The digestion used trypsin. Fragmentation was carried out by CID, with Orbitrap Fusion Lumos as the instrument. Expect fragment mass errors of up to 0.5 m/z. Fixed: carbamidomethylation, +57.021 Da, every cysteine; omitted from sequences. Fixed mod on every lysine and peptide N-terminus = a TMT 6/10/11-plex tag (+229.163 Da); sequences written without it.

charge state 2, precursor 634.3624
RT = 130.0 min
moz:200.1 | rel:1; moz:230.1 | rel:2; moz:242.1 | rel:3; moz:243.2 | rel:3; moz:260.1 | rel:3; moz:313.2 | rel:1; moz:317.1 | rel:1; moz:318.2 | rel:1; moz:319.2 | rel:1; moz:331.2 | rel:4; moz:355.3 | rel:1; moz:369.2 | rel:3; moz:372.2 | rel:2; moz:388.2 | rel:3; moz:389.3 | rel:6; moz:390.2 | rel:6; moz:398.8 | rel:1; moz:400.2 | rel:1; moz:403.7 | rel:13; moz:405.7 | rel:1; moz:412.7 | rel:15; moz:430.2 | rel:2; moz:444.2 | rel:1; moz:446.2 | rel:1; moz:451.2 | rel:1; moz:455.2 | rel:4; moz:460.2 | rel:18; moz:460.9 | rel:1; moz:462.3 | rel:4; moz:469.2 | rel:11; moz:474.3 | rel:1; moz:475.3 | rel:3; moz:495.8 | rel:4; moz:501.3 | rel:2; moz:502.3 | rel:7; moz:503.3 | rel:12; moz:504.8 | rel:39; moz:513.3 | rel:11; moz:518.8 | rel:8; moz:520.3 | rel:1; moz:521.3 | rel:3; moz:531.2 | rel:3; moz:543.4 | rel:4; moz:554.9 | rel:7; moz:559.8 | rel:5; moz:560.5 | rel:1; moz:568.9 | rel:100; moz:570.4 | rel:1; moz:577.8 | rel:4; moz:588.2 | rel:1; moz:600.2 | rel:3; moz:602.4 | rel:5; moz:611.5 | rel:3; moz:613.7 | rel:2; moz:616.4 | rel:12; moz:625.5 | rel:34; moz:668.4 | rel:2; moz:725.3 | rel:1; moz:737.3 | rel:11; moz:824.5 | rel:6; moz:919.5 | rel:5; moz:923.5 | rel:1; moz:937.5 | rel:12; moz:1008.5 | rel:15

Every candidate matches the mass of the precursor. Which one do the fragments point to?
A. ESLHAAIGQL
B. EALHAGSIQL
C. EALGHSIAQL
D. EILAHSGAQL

Answer: C

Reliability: confident, 99%
Peaks accounted for: 242.1: y2-H2O; 260.1: y2; 403.7: b6-H2O^2+; 412.7: b6^2+; 455.2: y9^2+; 460.2: b7-H2O^2+; 469.2: b7^2+; 504.8: b8^2+; 513.3: y5-H2O; 531.2: y5; 543.4: b3; 568.9: b9^2+; 600.2: b4; 625.5: prec-H2O^2+; 737.3: b5; 824.5: b6; 919.5: b7-H2O; 937.5: b7; 1008.5: b8